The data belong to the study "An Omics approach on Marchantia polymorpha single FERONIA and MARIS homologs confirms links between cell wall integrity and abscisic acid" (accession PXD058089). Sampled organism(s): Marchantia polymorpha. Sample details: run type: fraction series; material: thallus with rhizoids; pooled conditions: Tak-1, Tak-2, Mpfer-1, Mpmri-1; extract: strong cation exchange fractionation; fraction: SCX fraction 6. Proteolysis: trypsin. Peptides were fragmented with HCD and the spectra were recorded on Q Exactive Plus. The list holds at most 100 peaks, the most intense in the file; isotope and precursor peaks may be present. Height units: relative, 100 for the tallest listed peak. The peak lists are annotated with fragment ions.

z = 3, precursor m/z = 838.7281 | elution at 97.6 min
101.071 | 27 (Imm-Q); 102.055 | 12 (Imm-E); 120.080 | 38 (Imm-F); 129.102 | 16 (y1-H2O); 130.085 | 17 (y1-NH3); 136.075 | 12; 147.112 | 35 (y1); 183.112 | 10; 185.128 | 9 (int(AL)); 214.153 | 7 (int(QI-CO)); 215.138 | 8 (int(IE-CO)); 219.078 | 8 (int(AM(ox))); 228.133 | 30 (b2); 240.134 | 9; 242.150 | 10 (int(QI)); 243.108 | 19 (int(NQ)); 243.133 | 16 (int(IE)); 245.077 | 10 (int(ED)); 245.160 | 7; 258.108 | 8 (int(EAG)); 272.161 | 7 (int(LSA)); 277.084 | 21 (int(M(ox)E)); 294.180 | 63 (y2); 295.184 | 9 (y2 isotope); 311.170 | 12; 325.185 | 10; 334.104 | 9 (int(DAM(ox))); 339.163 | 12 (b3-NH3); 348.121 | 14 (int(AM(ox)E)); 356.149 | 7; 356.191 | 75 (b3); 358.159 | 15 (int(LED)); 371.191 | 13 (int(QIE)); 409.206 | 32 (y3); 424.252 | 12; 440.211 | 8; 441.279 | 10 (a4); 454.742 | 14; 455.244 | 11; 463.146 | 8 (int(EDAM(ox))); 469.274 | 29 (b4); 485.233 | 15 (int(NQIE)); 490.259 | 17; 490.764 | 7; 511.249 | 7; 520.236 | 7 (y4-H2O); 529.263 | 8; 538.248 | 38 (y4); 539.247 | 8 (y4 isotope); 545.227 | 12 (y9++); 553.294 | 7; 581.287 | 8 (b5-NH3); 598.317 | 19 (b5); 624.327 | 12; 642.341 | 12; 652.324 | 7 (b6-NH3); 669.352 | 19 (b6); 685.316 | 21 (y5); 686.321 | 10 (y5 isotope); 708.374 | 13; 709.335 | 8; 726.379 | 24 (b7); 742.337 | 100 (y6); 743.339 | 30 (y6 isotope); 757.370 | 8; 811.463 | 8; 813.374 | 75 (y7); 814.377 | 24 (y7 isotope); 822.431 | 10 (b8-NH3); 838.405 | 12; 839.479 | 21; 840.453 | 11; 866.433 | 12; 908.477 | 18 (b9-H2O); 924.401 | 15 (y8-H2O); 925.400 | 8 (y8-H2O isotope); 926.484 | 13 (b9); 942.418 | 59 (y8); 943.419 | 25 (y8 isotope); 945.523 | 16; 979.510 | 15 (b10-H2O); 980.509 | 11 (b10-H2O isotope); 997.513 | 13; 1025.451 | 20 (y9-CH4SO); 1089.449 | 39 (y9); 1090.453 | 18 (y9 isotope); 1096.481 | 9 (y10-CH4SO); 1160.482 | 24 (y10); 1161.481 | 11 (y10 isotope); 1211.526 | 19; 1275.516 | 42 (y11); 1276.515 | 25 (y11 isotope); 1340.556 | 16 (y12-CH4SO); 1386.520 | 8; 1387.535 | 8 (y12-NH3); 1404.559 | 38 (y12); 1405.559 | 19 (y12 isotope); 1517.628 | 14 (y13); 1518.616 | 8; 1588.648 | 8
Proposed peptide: LNQIEAGLSALEDAM(ox)EAGFEDFK (near certain, 99%)
Chemical formula: C109H168N26O40S
Bonds covered: 20 of 22
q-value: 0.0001
Species: Marchantia polymorpha
Measured neutral mass: 2513.162 Da